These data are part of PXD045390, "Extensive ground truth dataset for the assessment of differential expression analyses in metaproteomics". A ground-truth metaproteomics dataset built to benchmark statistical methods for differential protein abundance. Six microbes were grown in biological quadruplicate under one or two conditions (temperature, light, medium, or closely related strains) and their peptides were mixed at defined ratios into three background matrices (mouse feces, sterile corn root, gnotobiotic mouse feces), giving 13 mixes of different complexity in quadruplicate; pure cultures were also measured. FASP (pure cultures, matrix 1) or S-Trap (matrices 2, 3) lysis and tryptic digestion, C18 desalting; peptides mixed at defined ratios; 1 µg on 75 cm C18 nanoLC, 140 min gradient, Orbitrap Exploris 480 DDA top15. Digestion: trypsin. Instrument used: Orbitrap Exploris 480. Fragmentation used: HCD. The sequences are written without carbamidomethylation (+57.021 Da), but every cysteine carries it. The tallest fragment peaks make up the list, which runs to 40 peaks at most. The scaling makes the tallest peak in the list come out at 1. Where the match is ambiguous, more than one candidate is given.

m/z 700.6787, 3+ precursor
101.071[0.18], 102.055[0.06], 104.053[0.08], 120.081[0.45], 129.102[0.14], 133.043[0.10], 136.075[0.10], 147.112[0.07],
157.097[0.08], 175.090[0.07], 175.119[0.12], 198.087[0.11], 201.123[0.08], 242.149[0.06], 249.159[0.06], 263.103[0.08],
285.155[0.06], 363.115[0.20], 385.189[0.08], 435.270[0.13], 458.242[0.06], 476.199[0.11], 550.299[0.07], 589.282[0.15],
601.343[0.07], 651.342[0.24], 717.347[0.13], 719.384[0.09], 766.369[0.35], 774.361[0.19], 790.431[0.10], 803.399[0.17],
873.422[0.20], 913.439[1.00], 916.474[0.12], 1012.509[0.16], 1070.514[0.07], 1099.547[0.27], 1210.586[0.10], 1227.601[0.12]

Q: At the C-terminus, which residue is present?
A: Arginine (R).

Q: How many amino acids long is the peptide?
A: Peptide length = 18 residues.

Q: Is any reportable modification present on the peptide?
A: No, none to report.

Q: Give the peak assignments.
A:
mz,ion
101.071,Q immonium
104.053,M immonium
120.081,F immonium
129.102,int(GV-CO)
133.043,C(cam) immonium
157.097,int(GV)
175.090,a2
175.119,y1
242.149,int(LQ)
263.103,int(FD)
285.155,int(QGV)
363.115,b3
435.270,y3
458.242,int(ACIL)
476.199,b4
550.299,y4
589.282,b5
651.342,y5
717.347,b6
766.369,y6
774.361,b7
873.422,b8
913.439,y7
1012.509,y8
1070.514,b10-H2O
1099.547,y9
1210.586,y10-NH3
1227.601,y10

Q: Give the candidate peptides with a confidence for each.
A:
1. MACILQGVQSVFDTDLFR: high

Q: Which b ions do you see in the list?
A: b3, b4, b5, b6, b7 and b8.

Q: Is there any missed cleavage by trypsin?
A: No missed cleavages.